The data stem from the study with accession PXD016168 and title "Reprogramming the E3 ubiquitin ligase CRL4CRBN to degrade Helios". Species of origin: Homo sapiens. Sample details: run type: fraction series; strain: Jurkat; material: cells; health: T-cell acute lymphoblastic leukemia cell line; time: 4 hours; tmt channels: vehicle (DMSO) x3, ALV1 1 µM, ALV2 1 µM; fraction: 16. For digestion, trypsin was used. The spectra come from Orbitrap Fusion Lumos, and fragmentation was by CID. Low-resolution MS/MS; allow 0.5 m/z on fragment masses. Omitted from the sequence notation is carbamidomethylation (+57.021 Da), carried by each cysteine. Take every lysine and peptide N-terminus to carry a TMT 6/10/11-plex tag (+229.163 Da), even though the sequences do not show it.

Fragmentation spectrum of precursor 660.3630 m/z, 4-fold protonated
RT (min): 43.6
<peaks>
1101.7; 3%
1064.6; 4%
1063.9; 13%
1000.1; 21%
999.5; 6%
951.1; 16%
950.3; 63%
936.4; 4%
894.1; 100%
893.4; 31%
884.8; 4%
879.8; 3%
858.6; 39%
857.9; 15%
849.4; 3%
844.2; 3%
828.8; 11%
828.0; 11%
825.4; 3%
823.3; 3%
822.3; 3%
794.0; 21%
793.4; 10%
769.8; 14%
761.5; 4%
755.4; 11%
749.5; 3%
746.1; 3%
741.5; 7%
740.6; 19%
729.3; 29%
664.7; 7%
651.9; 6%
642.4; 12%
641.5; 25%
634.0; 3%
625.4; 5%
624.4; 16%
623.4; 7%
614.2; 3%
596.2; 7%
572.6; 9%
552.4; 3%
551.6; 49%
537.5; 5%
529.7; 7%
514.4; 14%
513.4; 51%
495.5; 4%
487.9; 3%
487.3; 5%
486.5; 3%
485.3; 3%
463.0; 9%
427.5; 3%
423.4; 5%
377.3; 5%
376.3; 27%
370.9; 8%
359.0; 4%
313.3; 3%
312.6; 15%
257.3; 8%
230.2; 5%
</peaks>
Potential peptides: {"KEEQQPEEEEALVQHK": 0.99}
Calculated mass: 2637.4218 Da
Source protein: WD repeat-containing protein 91 (WDR91, A4D1P6)
Location: 211-226
Taxon: Homo sapiens
Order taken from the database: K1-E2, P6-E8
Assigned peaks: 257.3: y2²⁺, 359.0: b2²⁺, 370.9: y4²⁺, 376.3: y1, 377.3: y1 isotope, 423.4: b3²⁺, 463.0: y6²⁺, 513.4: y2, 514.4: y2 isotope, 551.6: b5²⁺, 623.4: y3-H2O, 624.4: y3-NH3, 625.4: y3-NH3 isotope, 641.5: y3, 642.4: y3 isotope, 729.3: b8²⁺, 740.6: y4, 741.5: y4 isotope, 755.4: b15³⁺, 769.8: y11²⁺, 793.4: b9²⁺, 857.9: b10²⁺, 893.4: b11²⁺, 950.3: b12²⁺, 1063.9: b14²⁺, 1101.7: b5